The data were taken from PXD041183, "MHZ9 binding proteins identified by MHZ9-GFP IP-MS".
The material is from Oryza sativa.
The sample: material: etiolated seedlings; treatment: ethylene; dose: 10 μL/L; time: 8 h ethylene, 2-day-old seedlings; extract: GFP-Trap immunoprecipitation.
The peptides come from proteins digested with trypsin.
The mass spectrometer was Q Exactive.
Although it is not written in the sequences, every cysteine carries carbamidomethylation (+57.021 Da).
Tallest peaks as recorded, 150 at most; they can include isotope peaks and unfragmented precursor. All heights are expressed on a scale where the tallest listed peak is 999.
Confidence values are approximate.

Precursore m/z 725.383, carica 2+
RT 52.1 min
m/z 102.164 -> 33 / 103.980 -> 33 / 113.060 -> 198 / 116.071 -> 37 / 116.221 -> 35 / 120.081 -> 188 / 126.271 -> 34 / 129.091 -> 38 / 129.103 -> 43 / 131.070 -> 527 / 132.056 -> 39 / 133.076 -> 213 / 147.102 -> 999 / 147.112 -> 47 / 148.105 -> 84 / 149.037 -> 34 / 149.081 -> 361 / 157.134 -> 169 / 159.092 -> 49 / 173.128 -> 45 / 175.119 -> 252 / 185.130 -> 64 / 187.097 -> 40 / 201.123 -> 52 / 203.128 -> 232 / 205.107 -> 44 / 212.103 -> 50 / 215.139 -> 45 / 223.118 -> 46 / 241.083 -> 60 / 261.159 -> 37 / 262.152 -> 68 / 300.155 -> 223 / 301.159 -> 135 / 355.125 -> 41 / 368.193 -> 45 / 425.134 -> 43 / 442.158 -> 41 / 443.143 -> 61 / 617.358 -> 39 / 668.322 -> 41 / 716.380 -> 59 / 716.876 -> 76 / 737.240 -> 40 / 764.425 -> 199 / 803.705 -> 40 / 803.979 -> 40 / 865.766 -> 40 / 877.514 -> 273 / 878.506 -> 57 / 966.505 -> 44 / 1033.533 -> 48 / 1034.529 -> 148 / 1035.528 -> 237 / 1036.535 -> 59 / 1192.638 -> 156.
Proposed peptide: QEDSIIFSLLER
Confidence: firm, 99%
Modifications: none | Elemental formula: C64H104N16O22 | Monoisotopic mass: 1448.7511 Da | Share of listed intensity explained: 24% | Bonds covered: 6 of 11 | Source protein: Chorismate mutase (Os01g0764400, Q5JN19) | Protein's organism: Oryza sativa | Residues whose order the peaks leave open: Q1-E2, D3-I5, S8-L9, L10-E11
Marked peaks: 175.12 y(1) | 617.36 y(5) | 764.43 y(6) | 877.51 y(7) | 1192.64 y(10) | 1033.53 b(9) | 241.08 b(2)-NH3 | 355.13 b(3)-H2O | 442.16 b(4)-H2O | 443.14 b(4)-NH3 | 668.32 b(6)-H2O | 716.38 prec-H2O²⁺ | 716.88 prec-NH3²⁺ | 120.08 imm(F)